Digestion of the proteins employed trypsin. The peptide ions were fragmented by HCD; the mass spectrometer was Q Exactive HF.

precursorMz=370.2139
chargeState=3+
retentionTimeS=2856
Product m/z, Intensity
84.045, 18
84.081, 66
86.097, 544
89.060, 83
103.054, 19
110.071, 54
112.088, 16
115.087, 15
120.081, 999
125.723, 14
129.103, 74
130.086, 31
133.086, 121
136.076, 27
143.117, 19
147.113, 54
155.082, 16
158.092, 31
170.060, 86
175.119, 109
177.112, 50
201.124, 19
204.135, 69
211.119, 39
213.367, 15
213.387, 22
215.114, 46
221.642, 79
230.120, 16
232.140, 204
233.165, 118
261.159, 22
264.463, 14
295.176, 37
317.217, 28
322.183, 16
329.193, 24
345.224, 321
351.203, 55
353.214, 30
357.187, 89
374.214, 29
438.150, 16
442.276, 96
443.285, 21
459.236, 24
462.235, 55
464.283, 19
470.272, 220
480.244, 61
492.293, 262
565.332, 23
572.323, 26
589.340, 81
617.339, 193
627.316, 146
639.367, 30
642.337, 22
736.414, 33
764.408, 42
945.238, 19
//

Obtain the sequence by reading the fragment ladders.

For precursor m/z 370.2139 and charge 3+: neutral mass 1107.620 Da.

y ladder as read from the C-terminus, with water plus a proton (19.018) as the base:
y1 175.119: +156.101 = R
y2 232.140: +57.021 = G
y3 345.224: +113.084 = L/I
y4 492.293: +147.069 = F
y5 639.367: +147.074 = F
Delta (MH+ - last y): 469.26 = an unresolved gap

b series, N-terminal end first, starting from the mass of a proton (1.007):
b? 357.187: +356.180 = an unresolved gap
b? 470.272: +113.085 = L/I
b? 617.339: +147.067 = F
b? 764.408: +147.069 = F
From the last b ion to the whole peptide (MH+ - H2O): 326.21 = an unresolved gap

Reading, N- to C-terminus: [356.180]LFFLGR (unresolved stretches are given as masses). L is written for L/I.

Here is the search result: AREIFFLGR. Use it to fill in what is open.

356.180 Da is ARE, whose residues add up to 356.181.
The whole peptide comes to 1107.619 Da, against 1107.620 measured.

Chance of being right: 0.99
What each peak is:
175.12  y1
232.14  y2
345.22  y3
492.29  y4
639.37  y5
357.19  b3
470.27  b4
617.34  b5
764.41  b6
158.09  y1-NH3
215.11  y2-NH3
211.12  b2-NH3
329.19  a3
442.28  a4
736.41  a6
233.17  int IF-CO
261.16  int IF
84.05  E-H2O immonium
86.10  L/I immonium
112.09  R-NH3 immonium
120.08  F immonium